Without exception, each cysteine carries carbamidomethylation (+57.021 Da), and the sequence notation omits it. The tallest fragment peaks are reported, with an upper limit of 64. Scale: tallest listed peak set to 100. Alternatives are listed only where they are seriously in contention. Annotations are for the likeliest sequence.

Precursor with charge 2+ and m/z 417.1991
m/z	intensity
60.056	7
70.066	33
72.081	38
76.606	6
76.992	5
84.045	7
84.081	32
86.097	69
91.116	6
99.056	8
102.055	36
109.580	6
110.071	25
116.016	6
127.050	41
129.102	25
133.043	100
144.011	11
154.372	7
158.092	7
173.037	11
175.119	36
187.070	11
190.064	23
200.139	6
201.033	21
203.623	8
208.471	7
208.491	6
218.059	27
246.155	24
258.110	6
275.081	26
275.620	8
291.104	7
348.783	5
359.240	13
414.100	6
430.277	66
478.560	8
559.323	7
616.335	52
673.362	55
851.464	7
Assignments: {"immonium E-H2O": 84.045, "immonium L/I": 86.097, "immonium E": 102.055, "a1": 133.043, "y1-NH3": 158.092, "y1": 175.119, "internal-GE": 187.070, "a2": 190.064, "b2": 218.059, "y2": 246.155, "internal-GEA": 258.110, "b3": 275.081, "y3": 359.240, "y4": 430.277, "y5": 559.323, "y6": 616.335, "y7": 673.362}
Leading candidate: CGGEALAR (99%)
Modifications: only the fixed ones | Neutral mass: 832.384 Da | Cleavage: one end was not made by the enzyme

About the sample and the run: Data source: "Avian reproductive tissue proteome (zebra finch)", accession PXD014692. Taxon: Taeniopygia guttata. Gonads dounced in RIPA buffer, 150 µg protein run on NuPAGE gel, 4 molecular-weight fractions per sample, in-gel trypsin digestion, StageTip desalting; EASY-nLC 1200 C18 215-min gradient, Q Exactive HF Top20 DDA, MaxQuant LFQ. Protease used: trypsin. The experiment used HCD for fragmentation.